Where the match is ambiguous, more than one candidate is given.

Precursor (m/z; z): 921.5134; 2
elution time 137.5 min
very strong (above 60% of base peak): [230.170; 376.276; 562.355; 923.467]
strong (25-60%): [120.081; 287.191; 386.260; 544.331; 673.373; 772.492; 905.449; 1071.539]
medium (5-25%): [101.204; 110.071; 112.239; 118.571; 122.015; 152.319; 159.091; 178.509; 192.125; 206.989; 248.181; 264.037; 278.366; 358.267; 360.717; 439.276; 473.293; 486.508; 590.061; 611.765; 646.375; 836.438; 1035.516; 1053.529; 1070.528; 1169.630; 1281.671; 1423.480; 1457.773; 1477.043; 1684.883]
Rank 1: [TMT6plex]-GVSAEYSFPIWK[TMT6plex]
How sure: very strong, 99%
Elemental formula: C83[13C]8H134N16[15N]2O22
Precursor mass error: -0.4 ppm
Taxon: Felis catus
Stretches of unproven order: P9-I10
Ions assigned: immonium F (120.081), immonium W (159.091), cleaved tag (230.170), b1 (287.191), a2 (358.267), y1 (376.276), b2 (386.260), b3 (473.293), b4 (544.331), y2 (562.355), b5 (673.373), y4 (772.492), b6 (836.438), b7-H2O (905.449), b7 (923.467), b8 (1070.528), y8-NH3 (1281.671)

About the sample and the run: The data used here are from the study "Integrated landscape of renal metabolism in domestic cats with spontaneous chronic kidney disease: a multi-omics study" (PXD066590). The sample material stems from Felis catus. Sample details: material: kidney medulla. Proteins were digested with trypsin. Acquisition instrument: Orbitrap Fusion Lumos.